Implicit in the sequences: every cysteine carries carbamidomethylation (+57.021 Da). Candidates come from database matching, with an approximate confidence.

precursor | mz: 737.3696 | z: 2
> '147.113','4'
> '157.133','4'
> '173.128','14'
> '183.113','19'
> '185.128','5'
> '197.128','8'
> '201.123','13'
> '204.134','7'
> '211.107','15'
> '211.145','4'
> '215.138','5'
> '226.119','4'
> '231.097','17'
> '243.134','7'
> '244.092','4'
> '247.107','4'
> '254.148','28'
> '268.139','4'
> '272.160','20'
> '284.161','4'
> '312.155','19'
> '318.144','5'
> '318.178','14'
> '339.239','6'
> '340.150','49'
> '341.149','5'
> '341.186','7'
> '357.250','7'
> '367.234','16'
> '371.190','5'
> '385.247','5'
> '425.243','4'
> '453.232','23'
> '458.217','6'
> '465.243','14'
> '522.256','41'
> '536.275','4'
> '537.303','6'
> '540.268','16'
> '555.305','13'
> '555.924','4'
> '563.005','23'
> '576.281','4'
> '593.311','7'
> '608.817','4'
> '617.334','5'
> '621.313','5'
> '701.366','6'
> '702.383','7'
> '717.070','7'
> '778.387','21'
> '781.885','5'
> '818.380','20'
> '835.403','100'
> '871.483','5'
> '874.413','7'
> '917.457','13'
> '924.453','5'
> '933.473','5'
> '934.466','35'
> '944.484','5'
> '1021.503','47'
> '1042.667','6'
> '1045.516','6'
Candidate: [-17.0265]-QVELSVGGQQFNGK - 99%
PTMs: cyclisation to pyroglutamate on the N-terminus; Molecular formula: C64H100N18O22; Calculated mass: 1472.7260 Da; Explained intensity: 63%; Cleavages seen: 11 of 13; Protein match: Double-stranded RNA-binding protein Staufen homolog 1 (STAU1, O95793); Residues: 128-141; Species: Homo sapiens; Neutral mass: 1472.725 Da
What each peak is: 147.113 is y1+ +K; 204.134 is y2+ +G; 318.178 is y3+ +N; 465.243 is y4+ +F; 593.311 is y5+ +Q; 778.387 is y7+ +GQ; 835.403 is y8+ +G; 934.466 is y9+ +V; 1021.503 is y10+ +S; 211.107 is b2+ +[-17.0265]-QV; 340.150 is b3+ +E; 453.232 is b4+ +L; 540.268 is b5+ +S; 576.281 is y5-NH3+; 818.380 is y8-NH3+; 917.457 is y9-NH3+; 522.256 is b5-H2O+; 621.313 is b6-H2O+; 183.113 is a2+; 312.155 is a3+; 173.128 is internal LS-CO; 201.123 is internal LS; 215.138 is internal EL-CO; 243.134 is internal EL

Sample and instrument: The origin of the sample is Homo sapiens. Fragmentation = HCD.